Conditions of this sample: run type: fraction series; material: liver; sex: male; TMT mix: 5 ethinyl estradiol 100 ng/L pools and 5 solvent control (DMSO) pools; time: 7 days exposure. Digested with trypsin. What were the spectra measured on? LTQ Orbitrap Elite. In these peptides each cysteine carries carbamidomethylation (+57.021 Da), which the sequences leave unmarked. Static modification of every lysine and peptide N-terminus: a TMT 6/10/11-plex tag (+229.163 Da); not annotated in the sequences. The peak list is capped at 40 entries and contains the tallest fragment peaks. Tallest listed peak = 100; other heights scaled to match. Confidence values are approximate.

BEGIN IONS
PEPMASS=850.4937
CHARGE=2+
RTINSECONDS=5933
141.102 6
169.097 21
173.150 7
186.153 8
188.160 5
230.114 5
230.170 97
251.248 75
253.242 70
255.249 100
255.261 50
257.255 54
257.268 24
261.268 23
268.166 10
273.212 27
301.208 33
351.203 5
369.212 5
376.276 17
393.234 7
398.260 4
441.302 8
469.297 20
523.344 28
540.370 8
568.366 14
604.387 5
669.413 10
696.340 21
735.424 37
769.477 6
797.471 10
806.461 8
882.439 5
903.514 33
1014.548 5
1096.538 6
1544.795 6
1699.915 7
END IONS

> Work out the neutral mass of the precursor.
It comes to 1698.973 Da, via (m/z − 1.00728) × 2.

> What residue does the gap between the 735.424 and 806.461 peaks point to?
The spacing comes out at 71.037. That corresponds to alanine (A), residue mass 71.037.

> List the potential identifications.
APAVTQPAPDFK (very strong, 99%)

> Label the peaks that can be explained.
230.170	cleaved tag
268.166	internal PAV
273.212	a1
301.208	b1
369.212	internal PAVT
376.276	y1
398.260	b2
441.302	a3
469.297	b3
523.344	y2
540.370	a4
568.366	b4
669.413	b5
735.424	y4
769.477	a6
797.471	b6
806.461	y5
903.514	y6
1014.548	y7-NH3

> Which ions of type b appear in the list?
b1, b2, b3, b4, b5 and b6.

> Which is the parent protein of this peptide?
Thioredoxin-dependent peroxide reductase, mitochondrial (A0A3Q2GBR6), residues 55 to 66.